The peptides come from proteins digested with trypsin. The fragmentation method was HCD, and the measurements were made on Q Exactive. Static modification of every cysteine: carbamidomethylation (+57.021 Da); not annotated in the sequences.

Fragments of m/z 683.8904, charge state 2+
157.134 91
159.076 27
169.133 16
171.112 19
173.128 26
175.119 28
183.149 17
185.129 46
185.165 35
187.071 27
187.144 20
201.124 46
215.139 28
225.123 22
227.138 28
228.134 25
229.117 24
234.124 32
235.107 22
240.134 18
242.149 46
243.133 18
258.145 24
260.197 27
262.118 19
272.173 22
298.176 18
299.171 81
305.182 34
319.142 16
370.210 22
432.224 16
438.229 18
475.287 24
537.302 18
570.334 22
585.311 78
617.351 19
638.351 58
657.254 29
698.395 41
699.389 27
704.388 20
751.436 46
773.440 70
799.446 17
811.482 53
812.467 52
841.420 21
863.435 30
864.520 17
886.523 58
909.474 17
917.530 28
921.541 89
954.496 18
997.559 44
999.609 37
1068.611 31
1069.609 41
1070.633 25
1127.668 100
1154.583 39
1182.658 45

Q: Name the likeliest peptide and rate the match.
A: AINFGLIYGISAK
How sure: 0.99

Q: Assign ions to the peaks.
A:
ion	m/z
y3	305.182
y5	475.287
y6	638.351
y7	751.436
y8	864.520
y9	921.541
y10	1068.611
y11	1182.658
b2	185.129
b3	299.171
y2-NH3	201.124
a2	157.134
internal GIS-H2O	240.134
internal GIS	258.145
internal NFG	319.142
internal INFG	432.224
y10 isotope	1069.609